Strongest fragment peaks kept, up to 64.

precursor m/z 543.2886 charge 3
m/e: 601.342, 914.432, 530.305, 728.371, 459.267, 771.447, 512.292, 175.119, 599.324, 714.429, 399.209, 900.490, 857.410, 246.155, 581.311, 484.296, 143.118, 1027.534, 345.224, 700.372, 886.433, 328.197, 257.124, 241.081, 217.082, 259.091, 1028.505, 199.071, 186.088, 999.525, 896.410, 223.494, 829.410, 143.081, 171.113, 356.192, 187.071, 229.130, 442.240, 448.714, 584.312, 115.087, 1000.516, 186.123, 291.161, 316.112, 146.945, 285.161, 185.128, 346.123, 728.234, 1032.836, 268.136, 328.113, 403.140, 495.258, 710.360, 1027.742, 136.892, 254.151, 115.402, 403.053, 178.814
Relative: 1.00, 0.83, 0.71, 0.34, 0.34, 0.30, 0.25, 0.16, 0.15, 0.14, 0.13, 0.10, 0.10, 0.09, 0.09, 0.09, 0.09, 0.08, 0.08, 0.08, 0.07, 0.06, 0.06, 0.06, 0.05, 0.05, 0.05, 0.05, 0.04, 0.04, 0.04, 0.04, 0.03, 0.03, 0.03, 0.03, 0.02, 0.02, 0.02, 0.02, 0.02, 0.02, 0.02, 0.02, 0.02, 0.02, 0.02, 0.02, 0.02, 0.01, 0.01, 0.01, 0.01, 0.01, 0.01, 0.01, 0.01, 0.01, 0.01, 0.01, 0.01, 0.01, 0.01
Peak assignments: y1 (175.119) | y2 (246.155) | y3 (345.224) | y4 (459.267) | y5 (530.305) | y6 (601.342) | y7 (714.429) | y8 (771.447) | y9 (900.490) | b3 (399.209) | b4 (512.292) | b5 (599.324) | b6 (728.371) | b7 (857.410) | b8 (914.432) | y2-NH3 (229.130) | y3-NH3 (328.197) | y4-NH3 (442.240) | y6-NH3 (584.312) | b5-H2O (581.311) | b5-H2O^2 (291.161) | b6-H2O (710.360) | b8-H2O^2 (448.714) | a4 (484.296) | a6 (700.372) | a8 (886.433) | internal AA-CO (115.087) | internal AA (143.081) | internal GL-CO (143.118) | internal GL (171.113) | internal LA (185.128) | internal AN (186.088) | internal EG (187.071) | internal SE-H2O (199.071) | internal SE (217.082) | internal EE-H2O (241.081) | internal AAN (257.124) | internal EE (259.091) | internal EEG (316.112) | internal SEE-H2O (328.113) | internal SEE (346.123) | internal QNL (356.192)
Sequence: RQNLSEEGLAANVAR
How sure: confident
Runners-up: none in contention
Mods: none; Molecular formula: C66H114N24O24; Calculated mass: 1626.8438 Da; Error: +0.1 ppm; Bond coverage: 12 of 14; Organism: Verticillium dahliae; Measured neutral mass: 1626.844 Da; Order not fixed by the main ion series: R1-N3

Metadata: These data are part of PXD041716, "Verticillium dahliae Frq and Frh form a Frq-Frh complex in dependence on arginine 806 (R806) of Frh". Sample organism: Verticillium dahliae JR2. The sample: strain: JR2; material: mycelium; medium: simulated xylem medium; time: 2 days; extract: GFP pull-down eluate. Digestion was done with trypsin. Instrument of acquisition: Q Exactive HF. Fragments with a clear isotope pattern were recalculated as singly charged ions.